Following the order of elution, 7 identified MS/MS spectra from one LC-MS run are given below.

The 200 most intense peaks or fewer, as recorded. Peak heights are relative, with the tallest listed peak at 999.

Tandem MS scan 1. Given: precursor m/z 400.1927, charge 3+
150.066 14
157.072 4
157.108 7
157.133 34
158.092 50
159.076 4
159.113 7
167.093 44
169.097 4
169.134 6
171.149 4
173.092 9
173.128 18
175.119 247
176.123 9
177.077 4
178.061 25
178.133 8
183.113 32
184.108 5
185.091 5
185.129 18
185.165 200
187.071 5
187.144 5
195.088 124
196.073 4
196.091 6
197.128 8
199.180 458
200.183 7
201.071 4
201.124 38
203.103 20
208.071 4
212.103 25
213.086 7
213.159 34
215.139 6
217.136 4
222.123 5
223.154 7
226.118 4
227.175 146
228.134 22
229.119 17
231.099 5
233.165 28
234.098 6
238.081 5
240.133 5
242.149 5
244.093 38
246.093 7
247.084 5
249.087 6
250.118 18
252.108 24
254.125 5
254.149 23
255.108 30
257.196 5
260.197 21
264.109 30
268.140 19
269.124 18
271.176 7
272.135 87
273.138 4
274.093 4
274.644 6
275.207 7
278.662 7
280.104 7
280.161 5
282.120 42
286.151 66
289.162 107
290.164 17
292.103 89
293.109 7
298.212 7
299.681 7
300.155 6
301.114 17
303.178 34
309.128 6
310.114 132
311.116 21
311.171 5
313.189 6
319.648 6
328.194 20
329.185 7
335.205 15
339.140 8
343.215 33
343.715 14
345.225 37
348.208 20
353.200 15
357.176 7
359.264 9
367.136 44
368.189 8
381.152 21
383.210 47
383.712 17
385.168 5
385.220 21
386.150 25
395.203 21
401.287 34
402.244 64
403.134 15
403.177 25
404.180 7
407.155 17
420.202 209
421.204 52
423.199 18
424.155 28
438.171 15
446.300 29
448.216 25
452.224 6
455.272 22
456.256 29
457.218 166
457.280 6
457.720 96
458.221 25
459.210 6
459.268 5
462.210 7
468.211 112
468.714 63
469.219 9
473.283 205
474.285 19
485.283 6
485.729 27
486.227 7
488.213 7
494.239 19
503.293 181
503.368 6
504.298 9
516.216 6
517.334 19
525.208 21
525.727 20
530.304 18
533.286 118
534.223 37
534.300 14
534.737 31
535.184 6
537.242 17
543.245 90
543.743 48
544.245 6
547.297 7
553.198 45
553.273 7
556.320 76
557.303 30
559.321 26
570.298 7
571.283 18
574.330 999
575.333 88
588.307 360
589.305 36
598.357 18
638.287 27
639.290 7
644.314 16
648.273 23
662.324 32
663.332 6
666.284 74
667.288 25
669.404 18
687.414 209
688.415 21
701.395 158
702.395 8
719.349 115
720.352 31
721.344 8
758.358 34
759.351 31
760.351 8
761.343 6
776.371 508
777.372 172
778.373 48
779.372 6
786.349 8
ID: LDGHGGELMNR
Confidence: 99%
Also possible: n/a
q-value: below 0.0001 | Source protein: Protein translocase subunit SecD (secD, Q9HXI1) | Taxon: Pseudomonas aeruginosa
Peak identities: 157.108 (y1-H2O), 158.092 (y1-NH3), 175.119 (y1), 176.123 (y1 isotope), 201.124 (a2), 212.103 (b4^2+), 229.119 (b2), 244.093 (internal GGE), 252.108 (internal GHG), 269.124 (b6^2+), 272.135 (y2-NH3), 273.138 (y2-NH3 isotope), 289.162 (y2), 290.164 (y2 isotope), 300.155 (internal GEL), 309.128 (internal GHGG), 310.114 (internal DGH), 311.116 (internal DGH isotope), 357.176 (internal GGEL), 367.136 (internal DGHG), 381.152 (internal HGGE), 395.203 (a4), 403.177 (y3-NH3), 404.180 (y3-NH3 isotope), 420.202 (y3), 421.204 (y3 isotope), 423.199 (b4), 448.216 (y8-H2O^2+), 457.218 (y8^2+), 457.720 (y8^2+ isotope), 458.221 (y8^2+ 2nd isotope), 462.210 (b5-H2O), 485.729 (y9^2+), 486.227 (y9^2+ isotope), 488.213 (internal ELMN), 533.286 (y4), 537.242 (b6), 543.245 (y10^2+), 543.743 (y10^2+ isotope), 544.245 (y10^2+ 2nd isotope), 638.287 (a7), 639.290 (a7 isotope), 644.314 (y5-H2O), 648.273 (b7-H2O), 662.324 (y5), 663.332 (y5 isotope), 666.284 (b7), 667.288 (b7 isotope), 719.349 (y6), 720.352 (y6 isotope), 758.358 (y7-H2O), 759.351 (y7-NH3), 760.351 (y7-NH3 isotope), 776.371 (y7), 777.372 (y7 isotope), 778.373 (y7 2nd isotope), 779.372 (y7 3rd isotope)
Likely co-fragmented peptide: VLDQGLR (2+, m/z 400.73): 213.159 (b2), 345.225 (y3), 473.283 (y4), 588.307 (y5), 701.395 (y6)

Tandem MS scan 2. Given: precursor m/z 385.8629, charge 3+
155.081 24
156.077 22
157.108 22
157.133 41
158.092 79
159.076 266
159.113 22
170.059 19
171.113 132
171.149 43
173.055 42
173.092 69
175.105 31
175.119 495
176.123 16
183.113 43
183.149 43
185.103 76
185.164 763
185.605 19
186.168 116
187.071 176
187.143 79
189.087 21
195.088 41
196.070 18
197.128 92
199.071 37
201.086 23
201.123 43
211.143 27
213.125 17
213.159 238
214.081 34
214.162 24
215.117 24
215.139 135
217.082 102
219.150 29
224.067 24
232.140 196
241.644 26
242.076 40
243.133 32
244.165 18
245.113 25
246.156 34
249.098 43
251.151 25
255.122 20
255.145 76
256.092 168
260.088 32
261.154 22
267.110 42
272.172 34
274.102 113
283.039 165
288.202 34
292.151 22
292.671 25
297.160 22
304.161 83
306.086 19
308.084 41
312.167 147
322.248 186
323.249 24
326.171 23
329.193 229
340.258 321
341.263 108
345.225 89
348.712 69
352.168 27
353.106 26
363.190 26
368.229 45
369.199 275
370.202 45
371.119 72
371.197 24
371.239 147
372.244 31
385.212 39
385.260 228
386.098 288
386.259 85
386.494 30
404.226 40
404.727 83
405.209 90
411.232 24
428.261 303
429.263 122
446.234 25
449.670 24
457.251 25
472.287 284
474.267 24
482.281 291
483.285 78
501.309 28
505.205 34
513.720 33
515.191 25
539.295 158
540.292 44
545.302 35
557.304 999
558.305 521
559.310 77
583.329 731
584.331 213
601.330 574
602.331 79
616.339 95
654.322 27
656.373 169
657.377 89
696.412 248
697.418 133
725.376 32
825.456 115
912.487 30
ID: ADGSELTLHGR
Confidence: 99%
Also possible: n/a
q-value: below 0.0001 | Source protein: Malate synthase G (glcB, Q9I636) | Taxon: Pseudomonas aeruginosa
Peak identities: 157.108 (y1-H2O), 158.092 (y1-NH3), 159.076 (a2), 175.119 (y1), 176.123 (y1 isotope), 185.103 (y3^2+), 185.605 (y3^2+ isotope), 187.071 (b2), 232.140 (y2), 241.644 (y4^2+), 242.076 (internal DGS-H2O), 256.092 (internal GSE-H2O), 260.088 (internal DGS), 274.102 (internal GSE), 348.712 (y6^2+), 352.168 (y3-NH3), 369.199 (y3), 370.202 (y3 isotope), 404.226 (y7-H2O^2+), 482.281 (y4), 483.285 (y4 isotope), 583.329 (y5), 584.331 (y5 isotope), 696.412 (y6), 697.418 (y6 isotope), 825.456 (y7), 912.487 (y8)

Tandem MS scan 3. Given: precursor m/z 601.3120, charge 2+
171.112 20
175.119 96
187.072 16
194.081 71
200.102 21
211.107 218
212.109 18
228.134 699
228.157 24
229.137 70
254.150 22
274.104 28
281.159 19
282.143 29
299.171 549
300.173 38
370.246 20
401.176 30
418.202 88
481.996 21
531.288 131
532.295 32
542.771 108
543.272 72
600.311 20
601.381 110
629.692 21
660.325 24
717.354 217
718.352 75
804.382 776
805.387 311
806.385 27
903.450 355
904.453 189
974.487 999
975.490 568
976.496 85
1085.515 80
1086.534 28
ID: VQAVSGEIGGER
Confidence: 99%
Also possible: n/a
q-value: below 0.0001 | Source protein: Transcription termination/antitermination protein NusA (nusA, Q9HV54) | Taxon: Pseudomonas aeruginosa
Peak identities: 171.112 (internal AV), 175.119 (y1), 187.072 (internal GE), 200.102 (internal QA), 211.107 (b2-NH3), 212.109 (b2-NH3 isotope), 228.134 (b2), 229.137 (b2 isotope), 274.104 (internal SGE), 281.159 (b3-H2O), 282.143 (b3-NH3), 299.171 (b3), 300.173 (b3 isotope), 401.176 (y4-NH3), 418.202 (y4), 531.288 (y5), 532.295 (y5 isotope), 542.771 (y11-H2O^2+), 543.272 (y11-H2O^2+ isotope), 660.325 (y6), 717.354 (y7), 718.352 (y7 isotope), 804.382 (y8), 805.387 (y8 isotope), 806.385 (y8 2nd isotope), 903.450 (y9), 904.453 (y9 isotope), 974.487 (y10), 975.490 (y10 isotope), 976.496 (y10 2nd isotope), 1085.515 (y11-NH3)

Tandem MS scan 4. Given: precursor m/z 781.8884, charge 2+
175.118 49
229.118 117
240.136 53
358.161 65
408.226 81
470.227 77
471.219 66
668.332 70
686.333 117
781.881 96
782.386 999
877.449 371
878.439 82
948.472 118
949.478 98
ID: LDEEKAPETAANFK
Confidence: 90%
Also possible: n/a
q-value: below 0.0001 | Source protein: Peptidyl-prolyl cis-trans isomerase (ppiB, Q9I2U9) | Taxon: Pseudomonas aeruginosa
Peak identities: 229.118 (b2), 358.161 (b3), 408.226 (y3), 470.227 (internal PETAA), 668.332 (b6-H2O), 686.333 (b6), 877.449 (y8), 948.472 (y9), 949.478 (y9 isotope)

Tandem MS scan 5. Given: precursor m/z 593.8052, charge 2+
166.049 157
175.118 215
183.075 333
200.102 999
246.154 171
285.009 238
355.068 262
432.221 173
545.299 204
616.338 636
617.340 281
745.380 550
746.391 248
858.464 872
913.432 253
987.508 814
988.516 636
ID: AQELEALQER
Confidence: 99%
Also possible: n/a
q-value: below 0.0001 | Source protein: Chromosome partition protein Smc (smc, Q9I3I6) | Taxon: Pseudomonas aeruginosa
Peak identities: 175.118 (y1), 183.075 (b2-NH3), 200.102 (b2), 432.221 (y3), 545.299 (y4), 616.338 (y5), 617.340 (y5 isotope), 745.380 (y6), 858.464 (y7), 987.508 (y8), 988.516 (y8 isotope)

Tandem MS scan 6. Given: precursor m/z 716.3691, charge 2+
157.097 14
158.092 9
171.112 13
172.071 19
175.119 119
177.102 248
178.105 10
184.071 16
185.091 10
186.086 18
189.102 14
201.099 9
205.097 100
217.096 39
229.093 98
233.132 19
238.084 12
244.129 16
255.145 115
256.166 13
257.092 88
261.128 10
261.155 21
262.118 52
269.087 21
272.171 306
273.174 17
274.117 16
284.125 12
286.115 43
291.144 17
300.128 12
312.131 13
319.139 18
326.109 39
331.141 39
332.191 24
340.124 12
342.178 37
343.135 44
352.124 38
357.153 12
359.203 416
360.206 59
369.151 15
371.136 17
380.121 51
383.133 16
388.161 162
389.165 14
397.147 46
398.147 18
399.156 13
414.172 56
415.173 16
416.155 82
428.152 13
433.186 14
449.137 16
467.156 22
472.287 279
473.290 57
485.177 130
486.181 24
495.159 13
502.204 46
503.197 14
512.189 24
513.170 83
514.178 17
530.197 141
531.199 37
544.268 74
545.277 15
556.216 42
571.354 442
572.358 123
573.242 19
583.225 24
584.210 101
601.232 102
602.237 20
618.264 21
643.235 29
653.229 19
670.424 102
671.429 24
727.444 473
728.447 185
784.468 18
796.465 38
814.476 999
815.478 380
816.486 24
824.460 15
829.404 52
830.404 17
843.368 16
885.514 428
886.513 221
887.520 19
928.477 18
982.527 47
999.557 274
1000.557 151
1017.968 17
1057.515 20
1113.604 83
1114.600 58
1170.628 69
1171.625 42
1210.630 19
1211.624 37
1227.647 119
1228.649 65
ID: GFGGNNASGVVLSPR
Confidence: 99%
Also possible: n/a
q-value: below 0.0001 | Source protein: Beta-ketoacyl-[acyl-carrier-protein] synthase FabY (fabY, Q9HU15) | Taxon: Pseudomonas aeruginosa
Peak identities: 157.097 (internal GV), 158.092 (y1-NH3), 172.071 (internal GN), 175.119 (y1), 177.102 (a2), 178.105 (a2 isotope), 185.091 (internal SP), 186.086 (internal NA), 201.099 (internal NN-CO), 205.097 (b2), 229.093 (internal NN), 244.129 (internal SGV), 255.145 (y2-NH3), 256.166 (internal GVV), 262.118 (b3), 272.171 (y2), 273.174 (y2 isotope), 286.115 (internal GNN), 291.144 (a4), 300.128 (internal NNA), 319.139 (b4), 342.178 (y3-NH3), 343.135 (internal GGNN), 357.153 (internal GNNA), 359.203 (y3), 360.206 (y3 isotope), 416.155 (b5-NH3), 433.186 (b5), 472.287 (y4), 473.290 (y4 isotope), 530.197 (b6-NH3), 531.199 (b6-NH3 isotope), 571.354 (y5), 572.358 (y5 isotope), 601.232 (b7-NH3), 602.237 (b7-NH3 isotope), 618.264 (b7), 670.424 (y6), 671.429 (y6 isotope), 727.444 (y7), 728.447 (y7 isotope), 796.465 (y8-H2O), 814.476 (y8), 815.478 (y8 isotope), 816.486 (y8 2nd isotope), 843.368 (b10-H2O), 885.514 (y9), 886.513 (y9 isotope), 887.520 (y9 2nd isotope), 982.527 (y10-NH3), 999.557 (y10), 1000.557 (y10 isotope), 1113.604 (y11), 1114.600 (y11 isotope), 1170.628 (y12), 1171.625 (y12 isotope), 1227.647 (y13), 1228.649 (y13 isotope)

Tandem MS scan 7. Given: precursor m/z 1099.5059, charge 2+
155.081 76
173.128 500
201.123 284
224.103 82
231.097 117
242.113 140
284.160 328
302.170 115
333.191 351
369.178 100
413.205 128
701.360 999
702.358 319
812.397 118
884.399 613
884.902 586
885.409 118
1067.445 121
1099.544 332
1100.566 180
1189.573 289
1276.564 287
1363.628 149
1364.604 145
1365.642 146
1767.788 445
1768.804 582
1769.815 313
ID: SITEPGSYSSGTAMQPAAEWK
Confidence: 90%
Also possible: n/a
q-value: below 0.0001 | Source protein: UDP-3-O-acylglucosamine N-acyltransferase (lpxD, Q9HXY6) | Taxon: Pseudomonas aeruginosa
Peak identities: 155.081 (internal PG), 173.128 (a2), 201.123 (b2), 224.103 (internal PGS-H2O), 231.097 (internal TE), 242.113 (internal PGS), 284.160 (b3-H2O), 302.170 (b3), 333.191 (y2), 369.178 (internal PAAE), 413.205 (b4-H2O), 701.360 (y6), 702.358 (y6 isotope), 812.397 (y7-NH3), 884.399 (y17^2+), 884.902 (y17^2+ isotope), 885.409 (y17^2+ 2nd isotope), 1189.573 (y11), 1363.628 (y13), 1767.788 (y17), 1768.804 (y17 isotope), 1769.815 (y17 2nd isotope)

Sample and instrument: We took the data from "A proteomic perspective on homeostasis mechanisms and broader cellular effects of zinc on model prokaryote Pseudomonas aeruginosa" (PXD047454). Organism(s): Pseudomonas aeruginosa PAO1. Sample details: material: cells; medium: M9 minimal medium; time: 16 h (mid-log phase). The proteins had been digested by trypsin. Data acquired on Q Exactive.